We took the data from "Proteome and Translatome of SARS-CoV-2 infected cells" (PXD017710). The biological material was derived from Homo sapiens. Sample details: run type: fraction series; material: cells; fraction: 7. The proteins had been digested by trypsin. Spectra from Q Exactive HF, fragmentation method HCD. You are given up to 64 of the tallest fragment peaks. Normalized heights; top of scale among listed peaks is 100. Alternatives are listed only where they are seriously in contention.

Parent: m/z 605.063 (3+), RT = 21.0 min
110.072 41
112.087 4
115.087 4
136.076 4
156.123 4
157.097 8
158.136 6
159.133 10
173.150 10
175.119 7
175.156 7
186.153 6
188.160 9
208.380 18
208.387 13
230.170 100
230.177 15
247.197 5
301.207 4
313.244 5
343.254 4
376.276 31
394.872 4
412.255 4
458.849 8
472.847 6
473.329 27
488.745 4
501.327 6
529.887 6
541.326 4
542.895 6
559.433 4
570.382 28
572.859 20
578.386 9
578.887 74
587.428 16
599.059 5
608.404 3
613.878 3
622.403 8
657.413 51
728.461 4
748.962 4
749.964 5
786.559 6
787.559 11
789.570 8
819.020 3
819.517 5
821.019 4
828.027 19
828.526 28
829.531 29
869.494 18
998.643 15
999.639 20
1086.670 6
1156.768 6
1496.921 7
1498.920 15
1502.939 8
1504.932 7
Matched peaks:
230.170,whole tag
376.276,y1
472.847,b2^2+
473.329,y2
559.433,a1
570.382,y3
578.887,b4^2+
587.428,b1
599.059,prec-18^3+
613.878,y7^2+
622.403,b5^2+
657.413,y4
869.494,y6
1156.768,b4
Best candidate: [TMT6plex]-K[TMT6plex]K[TMT6plex]PDSPPK[TMT6plex] - firm, 99%
Modified residues: a TMT 6/10/11-plex tag on the N-terminus, a TMT 6/10/11-plex tag on K1, a TMT 6/10/11-plex tag on K2 and a TMT 6/10/11-plex tag on K8 | Molecular formula: C72[13C]16H149N15[15N]4O20 | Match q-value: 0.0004 | Protein match: Remodeling and spacing factor 1 (RSF1, Q96T23) | Protein positions: 744-751 | Taxon: Homo sapiens | Neutral mass: 1812.167 Da | Residues whose order the peaks leave open: P3-D4